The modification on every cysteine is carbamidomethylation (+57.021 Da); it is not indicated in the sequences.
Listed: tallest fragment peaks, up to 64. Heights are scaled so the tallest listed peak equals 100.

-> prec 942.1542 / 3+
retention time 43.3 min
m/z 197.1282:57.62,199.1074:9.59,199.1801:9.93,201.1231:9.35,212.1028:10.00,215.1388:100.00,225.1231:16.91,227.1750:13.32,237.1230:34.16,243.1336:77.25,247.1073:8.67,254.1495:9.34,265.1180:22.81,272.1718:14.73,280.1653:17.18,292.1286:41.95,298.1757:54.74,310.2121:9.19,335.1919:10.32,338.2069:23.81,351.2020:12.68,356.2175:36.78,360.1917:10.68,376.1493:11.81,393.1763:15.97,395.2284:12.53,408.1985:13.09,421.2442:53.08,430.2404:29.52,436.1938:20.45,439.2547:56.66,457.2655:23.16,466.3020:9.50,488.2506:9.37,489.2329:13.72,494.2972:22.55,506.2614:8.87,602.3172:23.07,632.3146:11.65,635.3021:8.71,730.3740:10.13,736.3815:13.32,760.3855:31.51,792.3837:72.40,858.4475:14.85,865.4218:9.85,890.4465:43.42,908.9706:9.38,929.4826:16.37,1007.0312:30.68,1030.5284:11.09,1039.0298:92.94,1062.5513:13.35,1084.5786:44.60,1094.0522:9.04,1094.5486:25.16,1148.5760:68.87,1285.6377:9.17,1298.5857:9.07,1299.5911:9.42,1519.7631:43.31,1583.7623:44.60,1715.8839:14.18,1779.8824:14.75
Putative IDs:
1) EILTYQPVTPVPNSHPSVEGIFM(ox)PR - fairly high, 90%
PTMs: oxidation on M23; Mass error: +5.0 ppm; Matched intensity: 84%; Backbone bonds with an ion: 11 of 24; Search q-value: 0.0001; Source protein: Stage 0 sporulation protein A homolog (cheV, C7G6V9); Position in protein: 35-59; Organism: Roseburia intestinalis; Precursor neutral mass: 2823.441 Da
Explained peaks: internal PV at 197.1282; internal TP at 199.1074; internal IL-CO at 199.1801; internal VT at 201.1231; internal PN at 212.1028; a2 at 215.1388; b2-H2O at 225.1231; internal IL at 227.1750; internal TY-CO at 237.1230; b2 at 243.1336; internal TY-H2O at 247.1073; internal TY at 265.1180; y2 at 272.1718; internal PVT-H2O at 280.1653; internal YQ at 292.1286; internal PVT at 298.1757; b3-H2O at 338.2069; b3 at 356.2175; internal TYQ at 393.1763; internal PVTP at 395.2284; internal PNSH at 436.1938; b4-H2O at 439.2547; b4 at 457.2655; internal YQPV at 488.2506; internal PVTPV at 494.2972; internal LTYQ at 506.2614; b5-H2O at 602.3172; internal PVPNSH at 632.3146; b6-H2O at 730.3740; y6 at 736.3815; y14-CH4SO^2+ at 760.3855; y14^2+ at 792.3837; y16-CH4SO^2+ at 858.4475; y7 at 865.4218; y16^2+ at 890.4465; y19-CH4SO^2+ at 1007.0312; y19^2+ at 1039.0298; y10-CH4SO at 1084.5786; y20-H2O^2+ at 1094.0522; y20-NH3^2+ at 1094.5486; y10 at 1148.5760; y11 at 1285.6377; y14-CH4SO at 1519.7631; y14 at 1583.7623; y16-CH4SO at 1715.8839; y16 at 1779.8824

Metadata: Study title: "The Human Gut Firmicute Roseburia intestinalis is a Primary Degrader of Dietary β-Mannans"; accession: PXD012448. Biological source: Roseburia intestinalis L1-82. Sample conditions: strain: L1-82; genome: PRJNA30005; medium: YCFA with 0.5% glucose; time: mid-exponential phase. The enzyme used for digestion was trypsin. The measurements used Q Exactive as the mass spectrometer and HCD for fragmentation.